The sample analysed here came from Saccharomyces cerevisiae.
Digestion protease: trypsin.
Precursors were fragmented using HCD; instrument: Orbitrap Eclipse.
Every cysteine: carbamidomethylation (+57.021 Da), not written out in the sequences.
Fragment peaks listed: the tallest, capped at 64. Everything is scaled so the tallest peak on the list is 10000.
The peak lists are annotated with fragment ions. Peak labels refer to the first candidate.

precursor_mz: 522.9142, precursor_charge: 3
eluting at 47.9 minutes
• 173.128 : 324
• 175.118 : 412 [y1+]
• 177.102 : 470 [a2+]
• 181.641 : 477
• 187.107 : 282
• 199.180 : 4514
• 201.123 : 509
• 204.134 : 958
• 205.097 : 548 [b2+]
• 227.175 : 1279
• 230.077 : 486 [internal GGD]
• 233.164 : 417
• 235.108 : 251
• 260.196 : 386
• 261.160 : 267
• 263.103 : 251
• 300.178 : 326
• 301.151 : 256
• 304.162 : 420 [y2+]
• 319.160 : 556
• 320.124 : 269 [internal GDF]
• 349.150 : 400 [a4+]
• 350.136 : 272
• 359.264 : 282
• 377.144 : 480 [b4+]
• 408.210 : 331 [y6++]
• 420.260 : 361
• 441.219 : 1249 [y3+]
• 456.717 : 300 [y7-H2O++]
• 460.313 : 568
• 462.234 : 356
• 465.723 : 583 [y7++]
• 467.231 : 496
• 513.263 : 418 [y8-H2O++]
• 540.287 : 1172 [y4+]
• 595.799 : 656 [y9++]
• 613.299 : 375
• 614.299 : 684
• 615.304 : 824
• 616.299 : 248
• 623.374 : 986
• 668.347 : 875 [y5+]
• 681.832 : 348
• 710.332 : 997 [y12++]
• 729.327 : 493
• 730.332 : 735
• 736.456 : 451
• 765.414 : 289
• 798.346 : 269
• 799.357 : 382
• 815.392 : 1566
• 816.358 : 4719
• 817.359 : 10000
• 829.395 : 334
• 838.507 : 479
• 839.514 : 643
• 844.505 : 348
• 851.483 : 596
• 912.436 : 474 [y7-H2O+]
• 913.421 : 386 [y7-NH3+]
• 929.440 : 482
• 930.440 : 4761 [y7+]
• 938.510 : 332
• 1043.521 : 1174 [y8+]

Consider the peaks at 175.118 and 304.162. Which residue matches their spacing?
Between the peaks lies a gap of 129.044, matching glutamate (E), for which the residue mass is 129.043.

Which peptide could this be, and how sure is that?
FGGDFLDFQVHER (99%)

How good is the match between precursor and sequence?
By calculation the m/z is 522.9160, which means an error of -3.5 ppm.